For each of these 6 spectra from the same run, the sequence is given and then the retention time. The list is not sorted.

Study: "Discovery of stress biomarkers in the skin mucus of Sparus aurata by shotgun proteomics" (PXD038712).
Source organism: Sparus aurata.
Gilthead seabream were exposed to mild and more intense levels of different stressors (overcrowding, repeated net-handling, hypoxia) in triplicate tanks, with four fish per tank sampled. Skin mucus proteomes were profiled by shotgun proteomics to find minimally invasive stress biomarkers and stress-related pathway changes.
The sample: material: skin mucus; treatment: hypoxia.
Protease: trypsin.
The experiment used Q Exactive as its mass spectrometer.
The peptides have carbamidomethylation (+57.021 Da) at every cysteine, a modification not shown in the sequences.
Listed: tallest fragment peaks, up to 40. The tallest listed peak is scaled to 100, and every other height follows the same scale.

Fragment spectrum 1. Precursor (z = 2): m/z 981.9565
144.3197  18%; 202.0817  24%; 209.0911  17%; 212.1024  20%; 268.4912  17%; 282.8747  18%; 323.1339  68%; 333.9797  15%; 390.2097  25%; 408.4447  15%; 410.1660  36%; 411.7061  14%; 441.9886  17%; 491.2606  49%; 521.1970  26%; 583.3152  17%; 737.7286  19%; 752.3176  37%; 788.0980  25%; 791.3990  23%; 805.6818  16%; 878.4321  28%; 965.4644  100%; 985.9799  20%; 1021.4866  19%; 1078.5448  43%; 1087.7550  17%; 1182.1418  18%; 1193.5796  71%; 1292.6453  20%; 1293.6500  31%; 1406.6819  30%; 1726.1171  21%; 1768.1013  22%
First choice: EPNSENVDISSGSGVTGWK - very strong, 99%
Peak labels:
m/z 202.0817: internal NS
m/z 209.0911: b(2)-H2O
m/z 212.1024: internal PN
m/z 323.1339: b(3)-H2O
m/z 390.2097: y(3)
m/z 410.1660: b(4)-H2O
m/z 491.2606: y(4)
m/z 752.3176: b(7)-H2O
m/z 791.3990: y(8)
m/z 878.4321: y(9)
m/z 965.4644: y(10)
m/z 1078.5448: y(11)
m/z 1193.5796: y(12)
m/z 1292.6453: y(13)
m/z 1293.6500: y(13) 13C
m/z 1406.6819: y(14)
Eluted at 70.5 min

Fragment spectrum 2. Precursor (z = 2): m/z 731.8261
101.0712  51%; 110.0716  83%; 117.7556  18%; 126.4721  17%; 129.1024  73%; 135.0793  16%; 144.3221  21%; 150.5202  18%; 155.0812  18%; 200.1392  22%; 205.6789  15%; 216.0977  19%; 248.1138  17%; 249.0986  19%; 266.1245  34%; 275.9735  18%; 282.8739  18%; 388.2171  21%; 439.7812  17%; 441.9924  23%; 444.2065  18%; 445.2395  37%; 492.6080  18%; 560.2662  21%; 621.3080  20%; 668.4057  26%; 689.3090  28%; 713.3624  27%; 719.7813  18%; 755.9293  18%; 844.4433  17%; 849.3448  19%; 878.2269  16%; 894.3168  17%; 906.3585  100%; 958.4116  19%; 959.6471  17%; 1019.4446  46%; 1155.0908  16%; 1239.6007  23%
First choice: VSQELGCEDGPGSK - very strong, 99%
Peak labels:
m/z 101.0712: Q immonium
m/z 129.1024: y(1)-H2O
m/z 388.2171: y(4)
m/z 444.2065: b(4)
m/z 445.2395: y(5)
m/z 560.2662: y(6)
m/z 689.3090: y(7)
m/z 849.3448: y(8)
m/z 906.3585: y(9)
m/z 1019.4446: y(10)
Eluted at 23.7 min

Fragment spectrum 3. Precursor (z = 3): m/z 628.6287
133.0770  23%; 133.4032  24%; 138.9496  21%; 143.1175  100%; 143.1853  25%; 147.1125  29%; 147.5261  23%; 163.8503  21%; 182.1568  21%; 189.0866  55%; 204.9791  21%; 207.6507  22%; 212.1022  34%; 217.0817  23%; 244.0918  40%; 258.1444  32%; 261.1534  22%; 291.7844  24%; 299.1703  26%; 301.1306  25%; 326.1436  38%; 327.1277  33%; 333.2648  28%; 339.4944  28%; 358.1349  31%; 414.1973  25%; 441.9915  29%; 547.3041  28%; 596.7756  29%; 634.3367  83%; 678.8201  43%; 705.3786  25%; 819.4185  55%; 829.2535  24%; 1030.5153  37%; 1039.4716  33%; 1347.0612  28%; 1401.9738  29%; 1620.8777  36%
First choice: AVQDNPDNPNNASSAIEK - very strong, 99%
Peak labels:
m/z 143.1175: a(2)
m/z 147.1125: y(1)
m/z 258.1444: y(2)-H2O
m/z 299.1703: b(3)
m/z 326.1436: internal NPN
m/z 327.1277: internal DNP
m/z 358.1349: internal QDN
m/z 414.1973: b(4)
m/z 547.3041: y(5)
m/z 634.3367: y(6)
m/z 678.8201: y(13)++
m/z 705.3786: y(7)
m/z 819.4185: y(8)
m/z 1030.5153: y(10)
Eluted at 29.7 min

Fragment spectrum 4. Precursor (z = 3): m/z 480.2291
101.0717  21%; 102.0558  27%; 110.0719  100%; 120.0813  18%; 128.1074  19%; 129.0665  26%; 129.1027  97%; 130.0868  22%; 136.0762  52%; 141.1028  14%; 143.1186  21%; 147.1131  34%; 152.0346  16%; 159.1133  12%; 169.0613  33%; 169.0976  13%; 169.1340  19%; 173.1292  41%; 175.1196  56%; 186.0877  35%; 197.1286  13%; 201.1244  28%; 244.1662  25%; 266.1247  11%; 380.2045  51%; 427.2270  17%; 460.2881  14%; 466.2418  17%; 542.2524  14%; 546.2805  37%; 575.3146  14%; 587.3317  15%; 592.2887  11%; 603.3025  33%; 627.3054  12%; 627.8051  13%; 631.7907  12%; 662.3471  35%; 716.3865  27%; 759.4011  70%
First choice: GQAVDDHLHQYR - strong, 90%
Peak labels:
m/z 101.0717: Q immonium
m/z 110.0719: H immonium
m/z 136.0762: Y immonium
m/z 169.0613: b(2)-NH3
m/z 175.1196: y(1)
m/z 186.0877: b(2)
m/z 427.2270: y(6)++
m/z 466.2418: y(3)
m/z 542.2524: y(8)++
m/z 603.3025: y(4)
m/z 627.3054: y(10)++
m/z 627.8051: y(10)++ 13C
m/z 716.3865: y(5)
Eluted at 22.6 min

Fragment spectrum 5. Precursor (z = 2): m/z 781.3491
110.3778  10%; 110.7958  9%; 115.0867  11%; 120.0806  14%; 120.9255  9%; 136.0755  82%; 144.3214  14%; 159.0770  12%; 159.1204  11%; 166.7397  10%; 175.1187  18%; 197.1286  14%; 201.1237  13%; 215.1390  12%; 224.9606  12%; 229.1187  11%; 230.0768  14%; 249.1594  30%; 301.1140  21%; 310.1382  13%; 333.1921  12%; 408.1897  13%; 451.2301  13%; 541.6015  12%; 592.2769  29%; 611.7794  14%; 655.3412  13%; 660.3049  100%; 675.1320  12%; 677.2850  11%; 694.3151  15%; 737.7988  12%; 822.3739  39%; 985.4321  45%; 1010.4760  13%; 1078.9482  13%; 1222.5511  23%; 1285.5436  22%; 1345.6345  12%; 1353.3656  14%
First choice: YLDNAYQQDEFR - very strong, 99%
Peak labels:
m/z 120.0806: F immonium
m/z 136.0755: Y immonium
m/z 175.1187: y(1)
m/z 249.1594: a(2)
m/z 301.1140: internal DNA
m/z 451.2301: y(3)
m/z 677.2850: y(5)-NH3
m/z 694.3151: y(5)
m/z 822.3739: y(6)
m/z 985.4321: y(7)
m/z 1285.5436: y(10)
Eluted at 64.7 min

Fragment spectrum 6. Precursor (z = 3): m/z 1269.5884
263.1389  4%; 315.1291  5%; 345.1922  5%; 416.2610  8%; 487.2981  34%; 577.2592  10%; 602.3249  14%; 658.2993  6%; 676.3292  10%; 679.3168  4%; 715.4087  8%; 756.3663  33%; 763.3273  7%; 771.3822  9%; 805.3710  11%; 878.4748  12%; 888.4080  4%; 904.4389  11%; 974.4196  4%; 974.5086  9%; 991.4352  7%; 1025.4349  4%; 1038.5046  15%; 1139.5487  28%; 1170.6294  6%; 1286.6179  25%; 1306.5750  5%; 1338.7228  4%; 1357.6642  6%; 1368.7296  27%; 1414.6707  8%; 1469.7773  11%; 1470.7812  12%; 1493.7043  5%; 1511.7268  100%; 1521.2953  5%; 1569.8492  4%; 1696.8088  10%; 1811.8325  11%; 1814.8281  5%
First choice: VYEGQVEVTGDEFNVESIDGQPGAFTCYLDAGLAR - very strong, 99%
Peak labels:
m/z 263.1389: b(2)
m/z 315.1291: internal EGQ
m/z 416.2610: y(4)
m/z 487.2981: y(5)
m/z 577.2592: b(5)
m/z 602.3249: y(6)
m/z 676.3292: b(6)
m/z 715.4087: y(7)
m/z 756.3663: y(14)++
m/z 805.3710: b(7)
m/z 878.4748: y(8)
m/z 904.4389: b(8)
m/z 1038.5046: y(9)
m/z 1139.5487: y(10)
m/z 1286.6179: y(11)
m/z 1306.5750: b(12)
m/z 1357.6642: y(12)
m/z 1414.6707: y(13)
m/z 1511.7268: y(14)
m/z 1696.8088: y(16)
m/z 1811.8325: y(17)
Eluted at 143.1 min